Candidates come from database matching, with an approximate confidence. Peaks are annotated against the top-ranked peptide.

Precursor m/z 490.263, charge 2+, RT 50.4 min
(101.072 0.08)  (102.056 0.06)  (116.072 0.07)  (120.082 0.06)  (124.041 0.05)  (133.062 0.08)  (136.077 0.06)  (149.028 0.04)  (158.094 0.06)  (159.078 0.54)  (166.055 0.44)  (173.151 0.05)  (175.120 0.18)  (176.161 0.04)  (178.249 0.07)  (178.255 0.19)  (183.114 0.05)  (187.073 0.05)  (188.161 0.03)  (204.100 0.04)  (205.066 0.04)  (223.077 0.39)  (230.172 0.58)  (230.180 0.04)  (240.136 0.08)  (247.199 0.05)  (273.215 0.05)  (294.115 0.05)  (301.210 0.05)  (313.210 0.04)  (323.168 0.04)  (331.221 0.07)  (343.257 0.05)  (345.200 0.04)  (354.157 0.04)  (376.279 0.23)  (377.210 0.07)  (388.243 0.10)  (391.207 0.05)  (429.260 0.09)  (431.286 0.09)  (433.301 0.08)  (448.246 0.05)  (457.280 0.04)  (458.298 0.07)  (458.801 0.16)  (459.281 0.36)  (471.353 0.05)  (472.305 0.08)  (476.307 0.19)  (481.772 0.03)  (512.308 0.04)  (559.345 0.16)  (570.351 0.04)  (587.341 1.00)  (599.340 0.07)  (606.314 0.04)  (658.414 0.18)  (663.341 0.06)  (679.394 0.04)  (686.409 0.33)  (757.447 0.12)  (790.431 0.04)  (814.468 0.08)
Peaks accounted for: 166.055 is y1 | 223.077 is y2 | 294.115 is y3 | 331.221 is b1 | 388.243 is b2 | 459.281 is b3 | 587.341 is b4 | 686.409 is b5 | 757.447 is b6 | 814.468 is b7 | 102.056 is y1-CH4SO | 159.078 is y2-CH4SO | 205.066 is y2-H2O | 431.286 is a3 | 559.345 is a4 | 658.414 is a5 | 101.072 is immonium Q | 230.172 is cleaved tag
Putative peptide: [TMT6plex]-TGAQVAGM[Oxidation] (very high)
Modifications: a TMT 6/10/11-plex tag on the N-terminus and oxidation on M8
Molecular formula: C37[13C]4H71N10[15N]O14S
Monoisotopic mass: 978.5007 Da
Share of listed intensity explained: 60%
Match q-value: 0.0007
From protein: Adenine phosphoribosyltransferase (apt, B8FQU0)
Position in protein: 137-144
Species: Desulfitobacterium hafniense
Termini: one end was not made by the enzyme
Residues whose order the peaks leave open: none

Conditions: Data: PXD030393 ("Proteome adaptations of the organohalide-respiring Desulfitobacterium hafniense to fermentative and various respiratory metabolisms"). The sample was taken from Desulfitobacterium hafniense DCB-2. The sample: strain: DCB-2; material: cells; extract: OFF-Gel peptide fraction; fraction: 06. Proteins were subjected to digestion with trypsin. Instrument = Orbitrap Fusion Lumos; fragmentation = HCD.